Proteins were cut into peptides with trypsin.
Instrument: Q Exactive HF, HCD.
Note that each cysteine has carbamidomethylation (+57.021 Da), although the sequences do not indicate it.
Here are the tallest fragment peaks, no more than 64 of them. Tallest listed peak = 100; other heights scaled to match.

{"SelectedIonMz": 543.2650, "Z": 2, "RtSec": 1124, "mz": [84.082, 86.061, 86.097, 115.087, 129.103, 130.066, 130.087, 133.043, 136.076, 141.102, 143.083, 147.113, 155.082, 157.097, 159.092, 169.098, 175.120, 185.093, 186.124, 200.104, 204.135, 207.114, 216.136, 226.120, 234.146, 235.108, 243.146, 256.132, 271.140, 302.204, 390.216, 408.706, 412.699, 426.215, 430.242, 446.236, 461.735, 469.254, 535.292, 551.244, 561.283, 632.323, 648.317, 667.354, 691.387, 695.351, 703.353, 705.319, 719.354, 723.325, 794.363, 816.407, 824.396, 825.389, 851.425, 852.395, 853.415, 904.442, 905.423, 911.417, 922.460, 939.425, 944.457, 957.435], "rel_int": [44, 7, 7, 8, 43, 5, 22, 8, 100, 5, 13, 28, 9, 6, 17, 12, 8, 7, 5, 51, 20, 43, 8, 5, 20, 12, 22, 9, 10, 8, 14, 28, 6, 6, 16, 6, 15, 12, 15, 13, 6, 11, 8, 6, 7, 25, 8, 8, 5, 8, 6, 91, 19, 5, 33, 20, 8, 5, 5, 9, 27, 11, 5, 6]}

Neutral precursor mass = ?
Subtract 1.00728 from the m/z and multiply the result by 2: 1084.515 Da.

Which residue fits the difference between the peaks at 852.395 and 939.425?
Gap of 87.030 observed, consistent with residue mass 87.032 for serine (S).

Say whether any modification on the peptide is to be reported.
No modification to report.

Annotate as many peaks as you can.
y_1 +K at 147.11, y_2 +S at 234.15, y_5 +PGF at 535.29, y_6 +R at 691.39, y_7 +C at 851.43, y_7 2+ at 426.22, y_8 +A at 922.46, y_8 2+ at 461.74, b_2 +YA at 235.11, b_4 +CR at 551.24, b_6 +PG at 705.32, b_7 +F at 852.40, b_8 +S at 939.43, y_1-H2O at 129.10, y_1-NH3 at 130.09, y_2-H2O at 216.14, y_8-H2O at 904.44, y_8-NH3 at 905.42, a_2 at 207.11, a_7 at 824.40, imm(K-NH3) at 84.08, imm(C(cam)) at 133.04, imm(Y) at 136.08

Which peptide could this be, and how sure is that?
YACRPGFSK
P(correct): 99%
Alternative assignments: none close

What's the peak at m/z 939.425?
m/z 939.425: b_8, the first 8 residues (YACRPGFS), charge 1+.